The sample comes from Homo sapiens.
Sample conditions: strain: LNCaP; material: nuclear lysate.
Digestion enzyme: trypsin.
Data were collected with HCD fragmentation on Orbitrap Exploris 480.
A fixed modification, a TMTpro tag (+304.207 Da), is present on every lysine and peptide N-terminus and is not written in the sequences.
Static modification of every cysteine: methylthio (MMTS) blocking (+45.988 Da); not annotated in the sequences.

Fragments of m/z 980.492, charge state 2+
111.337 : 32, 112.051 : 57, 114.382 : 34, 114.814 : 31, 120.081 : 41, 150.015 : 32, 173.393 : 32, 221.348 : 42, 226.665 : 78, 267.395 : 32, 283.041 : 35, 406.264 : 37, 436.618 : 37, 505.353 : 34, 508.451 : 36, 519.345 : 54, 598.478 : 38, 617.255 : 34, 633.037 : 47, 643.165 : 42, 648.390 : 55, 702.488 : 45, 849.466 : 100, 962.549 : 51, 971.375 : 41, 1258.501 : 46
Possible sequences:
  TLESNLFDDNIDIF, 75%
Measured neutral mass: 1958.969 Da
Fragment annotation:
111.337 : 32 = ?, 112.051 : 57 = ?, 114.382 : 34 = ?, 114.814 : 31 = ?, 120.081 : 41 = Imm-F, 150.015 : 32 = ?, 173.393 : 32 = ?, 221.348 : 42 = ?, 226.665 : 78 = ?, 267.395 : 32 = ?, 283.041 : 35 = ?, 406.264 : 37 = b1, 436.618 : 37 = ?, 505.353 : 34 = ?, 508.451 : 36 = ?, 519.345 : 54 = b2, 598.478 : 38 = ?, 617.255 : 34 = ?, 633.037 : 47 = ?, 643.165 : 42 = ?, 648.390 : 55 = b3, 702.488 : 45 = ?, 849.466 : 100 = b5, 962.549 : 51 = b6, 971.375 : 41 = ?, 1258.501 : 46 = ?